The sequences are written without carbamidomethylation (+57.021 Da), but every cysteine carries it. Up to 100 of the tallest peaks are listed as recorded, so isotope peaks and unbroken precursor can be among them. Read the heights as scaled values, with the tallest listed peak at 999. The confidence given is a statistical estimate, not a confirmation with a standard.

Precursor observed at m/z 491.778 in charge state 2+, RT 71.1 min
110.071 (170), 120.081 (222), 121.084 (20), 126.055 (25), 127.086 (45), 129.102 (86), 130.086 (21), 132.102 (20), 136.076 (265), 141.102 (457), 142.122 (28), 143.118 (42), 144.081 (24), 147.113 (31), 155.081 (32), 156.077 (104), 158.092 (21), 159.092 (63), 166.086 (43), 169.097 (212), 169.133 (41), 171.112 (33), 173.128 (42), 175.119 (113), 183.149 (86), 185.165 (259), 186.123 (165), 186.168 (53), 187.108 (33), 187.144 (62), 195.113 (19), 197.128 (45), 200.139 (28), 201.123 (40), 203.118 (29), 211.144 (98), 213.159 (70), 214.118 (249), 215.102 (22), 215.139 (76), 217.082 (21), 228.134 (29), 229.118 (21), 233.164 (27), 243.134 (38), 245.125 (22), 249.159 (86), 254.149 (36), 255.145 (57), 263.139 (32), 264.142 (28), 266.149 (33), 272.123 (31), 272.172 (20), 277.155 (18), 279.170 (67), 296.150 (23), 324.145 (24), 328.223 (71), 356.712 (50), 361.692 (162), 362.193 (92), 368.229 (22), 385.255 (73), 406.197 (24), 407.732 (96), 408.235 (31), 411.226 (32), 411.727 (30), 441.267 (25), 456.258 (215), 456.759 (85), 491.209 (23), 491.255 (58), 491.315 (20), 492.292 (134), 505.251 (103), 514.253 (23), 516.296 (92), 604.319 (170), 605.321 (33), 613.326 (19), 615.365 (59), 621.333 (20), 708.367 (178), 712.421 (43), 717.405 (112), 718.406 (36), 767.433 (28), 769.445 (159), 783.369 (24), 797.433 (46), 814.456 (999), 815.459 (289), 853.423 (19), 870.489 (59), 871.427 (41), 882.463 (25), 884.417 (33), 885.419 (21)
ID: APPLVGWSR (99%)
Calculated mass: 981.5396 Da
Share of listed intensity explained: 39%
Bond coverage: 6 of 8
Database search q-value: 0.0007
Precursor neutral mass: 981.541 Da
Peptide ends: one end was not made by the enzyme
Peak identities:
  141.102 a2
  158.092 y1-NH3
  159.092 immonium W
  169.097 b2
  175.119 y1
  245.125 y2-NH3
  266.149 b3
  407.732 y7++
  408.235 y7++ isotope
  456.258 y8++
  456.759 y8++ isotope
  505.251 y4
  604.319 y5
  605.321 y5 isotope
  717.405 y6
  718.406 y6 isotope
  797.433 y7-NH3
  814.456 y7
  815.459 y7 isotope

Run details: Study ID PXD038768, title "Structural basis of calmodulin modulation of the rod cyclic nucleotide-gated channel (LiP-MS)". The origin of the sample is Bos taurus. Sample conditions: material: rod outer segment membranes. Enzyme used for proteolysis: trypsin. Fragmentation: HCD; instrument: Orbitrap Exploris 480.